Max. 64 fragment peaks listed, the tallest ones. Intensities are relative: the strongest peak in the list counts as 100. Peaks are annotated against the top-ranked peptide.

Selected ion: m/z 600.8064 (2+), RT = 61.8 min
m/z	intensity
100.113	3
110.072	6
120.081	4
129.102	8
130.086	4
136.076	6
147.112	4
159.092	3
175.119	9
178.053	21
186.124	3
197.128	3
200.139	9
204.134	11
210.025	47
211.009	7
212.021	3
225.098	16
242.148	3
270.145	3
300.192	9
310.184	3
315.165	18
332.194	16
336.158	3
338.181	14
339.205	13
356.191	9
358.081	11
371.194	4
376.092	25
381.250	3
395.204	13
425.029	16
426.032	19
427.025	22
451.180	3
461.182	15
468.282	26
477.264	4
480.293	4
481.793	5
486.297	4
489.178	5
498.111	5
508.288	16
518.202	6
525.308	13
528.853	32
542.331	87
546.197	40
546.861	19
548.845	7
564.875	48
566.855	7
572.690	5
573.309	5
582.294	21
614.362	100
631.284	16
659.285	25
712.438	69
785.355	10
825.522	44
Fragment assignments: y1 +K 147.112, y2 +G 204.134, y3 +Q 332.194, y5 +PI 542.331, y7 +GL 712.438, y8 +L 825.522, y9 2+ +H 481.793, y10 2+ +S 525.308, b3 +C[+47.9847]SH 376.092, b4 +L 489.178, b5 +G 546.197, b6 +L 659.285, y1-H2O 129.102, y1-NH3 130.086, y2-H2O 186.124, y3-NH3 315.165, b3-H2O 358.081, a4 461.182, a5 518.202, a6 631.284, internal-SHL 338.181, internal-PIQ 339.205, internal-LGLP 381.250, internal-SHLG 395.204, immonium H 110.072
Top hit: C[+47.9847]SHLGLPIQGK (confidence 0.90)
Mods: trioxidation on C1
Theoretical neutral mass: 1199.5969 Da
Error: +1.2 ppm
Intensity explained: 47%

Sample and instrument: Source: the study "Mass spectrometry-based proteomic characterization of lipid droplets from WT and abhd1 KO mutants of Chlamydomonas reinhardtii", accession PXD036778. Sample: Chlamydomonas reinhardtii. Sample conditions: material: isolated lipid droplets; treatment: nitrogen starvation; genotype: abhd1-1 knockout. Proteolysis was carried out with trypsin. Mass spectrometer used: Q Exactive HF.